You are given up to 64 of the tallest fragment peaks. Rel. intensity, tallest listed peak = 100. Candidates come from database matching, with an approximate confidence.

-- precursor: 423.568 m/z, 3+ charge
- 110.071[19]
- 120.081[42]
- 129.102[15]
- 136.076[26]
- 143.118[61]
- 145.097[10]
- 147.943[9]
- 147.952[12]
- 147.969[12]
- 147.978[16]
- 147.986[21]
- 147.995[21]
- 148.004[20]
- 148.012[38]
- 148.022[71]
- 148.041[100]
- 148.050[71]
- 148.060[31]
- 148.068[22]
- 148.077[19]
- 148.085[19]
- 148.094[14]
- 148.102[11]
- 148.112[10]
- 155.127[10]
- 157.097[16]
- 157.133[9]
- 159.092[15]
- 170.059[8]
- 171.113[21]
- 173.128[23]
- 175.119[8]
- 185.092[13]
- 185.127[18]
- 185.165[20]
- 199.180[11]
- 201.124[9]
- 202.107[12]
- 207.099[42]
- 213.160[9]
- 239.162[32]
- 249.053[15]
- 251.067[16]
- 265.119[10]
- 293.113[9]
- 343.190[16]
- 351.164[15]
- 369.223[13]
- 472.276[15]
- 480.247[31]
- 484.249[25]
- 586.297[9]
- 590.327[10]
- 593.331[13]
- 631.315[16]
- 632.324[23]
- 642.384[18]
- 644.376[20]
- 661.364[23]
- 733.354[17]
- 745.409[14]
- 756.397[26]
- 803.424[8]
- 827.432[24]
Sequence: LGLGTAYIHGMK(+8.01)
Confidence: firm
Chemical formula: C51[13C]6H93N13[15N]2O15S; Calculated mass: 1267.6838 Da; Protein: Dolichol-phosphate mannosyltransferase subunit 1 (DPM1, O60762); Position in protein: 96-107; Neutral mass: 1267.682 Da
Fragment annotation:
- 110.071[19] <H immonium>
- 120.081[42] <?>
- 129.102[15] <?>
- 136.076[26] <Y immonium>
- 143.118[61] <a2>
- 145.097[10] <?>
- 147.943[9] <?>
- 147.952[12] <?>
- 147.969[12] <?>
- 147.978[16] <?>
- 147.986[21] <?>
- 147.995[21] <?>
- 148.004[20] <?>
- 148.012[38] <?>
- 148.022[71] <?>
- 148.041[100] <?>
- 148.050[71] <?>
- 148.060[31] <?>
- 148.068[22] <?>
- 148.077[19] <?>
- 148.085[19] <?>
- 148.094[14] <?>
- 148.102[11] <?>
- 148.112[10] <?>
- 155.127[10] <y1>
- 157.097[16] <?>
- 157.133[9] <?>
- 159.092[15] <?>
- 170.059[8] <?>
- 171.113[21] <b2>
- 173.128[23] <?>
- 175.119[8] <?>
- 185.092[13] <?>
- 185.127[18] <?>
- 185.165[20] <?>
- 199.180[11] <?>
- 201.124[9] <?>
- 202.107[12] <?>
- 207.099[42] <?>
- 213.160[9] <?>
- 239.162[32] <?>
- 249.053[15] <?>
- 251.067[16] <?>
- 265.119[10] <?>
- 293.113[9] <?>
- 343.190[16] <y3>
- 351.164[15] <?>
- 369.223[13] <?>
- 472.276[15] <?>
- 480.247[31] <y4>
- 484.249[25] <y9-H2O++>
- 586.297[9] <?>
- 590.327[10] <?>
- 593.331[13] <y5>
- 631.315[16] <?>
- 632.324[23] <?>
- 642.384[18] <?>
- 644.376[20] <?>
- 661.364[23] <?>
- 733.354[17] <?>
- 745.409[14] <?>
- 756.397[26] <y6>
- 803.424[8] <?>
- 827.432[24] <y7>

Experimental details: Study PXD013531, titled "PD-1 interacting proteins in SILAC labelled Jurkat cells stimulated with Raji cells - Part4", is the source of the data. Sample species: Homo sapiens. Jurkat-PD-1-OST cells mixed with SILAC heavy (Lys8/Arg10) Raji cells plus SEE, lysed in n-dodecyl-β-maltoside, Strep-Tactin affinity purification, trypsin digestion; Orbitrap Fusion Lumos HCD data-dependent acquisition. Sample conditions: strain: Jurkat T cells with heavy-labelled Raji B cells; material: PD-1-OST affinity-purified complexes from cell lysate; extract: Strep-Tactin affinity purification. Proteolytic enzyme: trypsin. For these measurements the instrument was Orbitrap Fusion Lumos. The peak lists were processed by MaxQuant, which moves fragments of known charge to their 1+ m/z.